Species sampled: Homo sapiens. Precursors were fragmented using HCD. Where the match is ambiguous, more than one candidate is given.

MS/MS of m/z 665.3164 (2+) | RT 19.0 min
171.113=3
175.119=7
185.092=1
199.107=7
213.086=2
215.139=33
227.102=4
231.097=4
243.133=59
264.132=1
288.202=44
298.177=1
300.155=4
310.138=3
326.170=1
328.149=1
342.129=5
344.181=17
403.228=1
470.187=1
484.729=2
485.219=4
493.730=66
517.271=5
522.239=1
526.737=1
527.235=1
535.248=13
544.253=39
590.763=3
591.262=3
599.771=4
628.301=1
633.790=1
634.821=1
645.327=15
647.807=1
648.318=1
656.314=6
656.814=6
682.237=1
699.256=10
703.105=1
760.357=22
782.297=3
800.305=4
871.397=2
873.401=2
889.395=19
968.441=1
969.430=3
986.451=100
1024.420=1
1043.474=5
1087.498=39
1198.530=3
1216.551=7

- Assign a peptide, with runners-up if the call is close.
  IETPEDQNDLR, probability 99%

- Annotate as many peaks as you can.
  - 175.12: y1
- 288.20: y2
- 403.23: y3
- 517.27: y4
- 645.33: y5
- 760.36: y6
- 889.40: y7
- 986.45: y8
- 493.73: y8^2+
- 1087.50: y9
- 544.25: y9^2+
- 1216.55: y10
- 243.13: b2
- 344.18: b3
- 628.30: y5-NH3
- 871.40: y7-H2O
- 968.44: y8-H2O
- 969.43: y8-NH3
- 484.73: y8-H2O^2+
- 485.22: y8-NH3^2+
- 535.25: y9-H2O^2+
- 1198.53: y10-H2O
- 599.77: y10-H2O^2+
- 326.17: b3-H2O
- 1024.42: b9-H2O
- 215.14: a2
- 656.31: parent-H2O^2+
- 171.11: internal TP-CO
- 199.11: internal TP
- 213.09: internal ET-H2O
- 227.10: internal PE
- 231.10: internal ET
- 310.14: internal ETP-H2O
- 328.15: internal ETP
- 342.13: internal PED
- 470.19: internal PEDQ
- 699.26: internal PEDQND
- 656.81: parent-H2O^2+ M+1

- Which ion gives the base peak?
  The peak at m/z 986.451 is assigned to y8, which represents the last 8 residues (PEDQNDLR), charge 1+.

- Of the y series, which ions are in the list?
  y1, y2, y3, y4, y5, y6, y7, y8, y9 and y10.

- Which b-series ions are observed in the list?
  b2 and b3.

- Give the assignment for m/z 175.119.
  m/z 175.119 corresponds to y1, i.e. the last residue (R), charge 1+.